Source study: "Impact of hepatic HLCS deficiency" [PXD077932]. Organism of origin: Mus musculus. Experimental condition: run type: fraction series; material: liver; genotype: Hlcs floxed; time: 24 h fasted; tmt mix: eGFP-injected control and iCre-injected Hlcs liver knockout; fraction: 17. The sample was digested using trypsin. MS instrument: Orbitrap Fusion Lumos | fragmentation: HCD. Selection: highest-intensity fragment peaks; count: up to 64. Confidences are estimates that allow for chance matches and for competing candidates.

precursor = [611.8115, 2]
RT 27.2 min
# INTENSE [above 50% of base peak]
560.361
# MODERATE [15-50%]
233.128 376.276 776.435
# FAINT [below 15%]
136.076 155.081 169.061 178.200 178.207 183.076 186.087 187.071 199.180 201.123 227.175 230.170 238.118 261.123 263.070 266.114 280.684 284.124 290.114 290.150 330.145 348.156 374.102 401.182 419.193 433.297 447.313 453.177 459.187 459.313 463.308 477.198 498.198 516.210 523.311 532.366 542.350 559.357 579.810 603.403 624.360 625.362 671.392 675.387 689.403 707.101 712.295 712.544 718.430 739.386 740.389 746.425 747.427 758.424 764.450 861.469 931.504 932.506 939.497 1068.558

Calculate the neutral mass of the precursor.
(m/z − 1.00728) × 2 = 1221.608 Da.

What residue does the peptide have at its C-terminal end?
Lysine (K)

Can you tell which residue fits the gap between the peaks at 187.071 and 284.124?
A difference of 97.053 is observed; it matches proline (P), residue mass 97.053.

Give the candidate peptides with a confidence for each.
EGPYSEPSK[+229.1629] (high, 99%)

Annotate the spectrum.
136.076 (imm. Y), 155.081 (internal GP), 169.061 (b2-18), 187.071 (b2), 230.170 (tag ion), 233.128 (internal PY-28), 261.123 (internal PY), 266.114 (b3-18), 284.124 (b3), 330.145 (internal PYS-18), 348.156 (internal PYS), 376.276 (y1), 463.308 (y2), 477.198 (internal PYSE), 516.210 (b5-18), 542.350 (y3-18), 560.361 (y3), 671.392 (y4-18), 689.403 (y4), 758.424 (y5-18), 776.435 (y5), 939.497 (y6)